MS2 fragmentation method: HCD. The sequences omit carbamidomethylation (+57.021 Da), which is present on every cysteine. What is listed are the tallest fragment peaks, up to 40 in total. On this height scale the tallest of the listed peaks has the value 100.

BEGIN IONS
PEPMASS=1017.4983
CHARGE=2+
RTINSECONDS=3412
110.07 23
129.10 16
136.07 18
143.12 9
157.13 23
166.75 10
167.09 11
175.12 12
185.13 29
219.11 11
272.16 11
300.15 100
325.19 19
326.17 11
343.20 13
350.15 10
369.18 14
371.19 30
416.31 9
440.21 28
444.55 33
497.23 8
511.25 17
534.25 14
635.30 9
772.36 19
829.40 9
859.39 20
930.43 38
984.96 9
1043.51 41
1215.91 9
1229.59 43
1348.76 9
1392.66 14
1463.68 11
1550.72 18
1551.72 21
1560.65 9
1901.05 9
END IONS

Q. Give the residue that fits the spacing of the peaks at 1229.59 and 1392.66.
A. The residue mass of tyrosine (Y) is 163.06, which matches the gap of 163.07.

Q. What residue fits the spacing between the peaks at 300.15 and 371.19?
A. The spacing comes out at 71.04. That corresponds to alanine (A), residue mass 71.04.

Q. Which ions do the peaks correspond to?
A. 300.15 -> b3, 1229.59 -> y10, 1043.51 -> y9, 930.43 -> y8, 371.19 -> b4, 185.13 -> b2, 157.13 -> a2, 110.07 -> imm. H, 1551.72 -> y13 isotope, 859.39 -> y7, 772.36 -> y6, 1550.72 -> y13, 136.07 -> imm. Y, 534.25 -> y4, 1392.66 -> y11, 343.20 -> a4, 175.12 -> y1, 1463.68 -> y12, 272.16 -> a3, 350.15 -> internal YW, 635.30 -> y5

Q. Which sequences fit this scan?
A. ALDALSAYWIASHTTEER
Estimated confidence: very strong

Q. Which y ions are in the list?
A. y1, y4, y5, y6, y7, y8, y9, y10, y11, y12 and y13.

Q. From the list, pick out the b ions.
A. b2, b3 and b4.

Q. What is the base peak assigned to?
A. m/z 300.15 represents b3, namely the first 3 residues (ALD), charge 1+.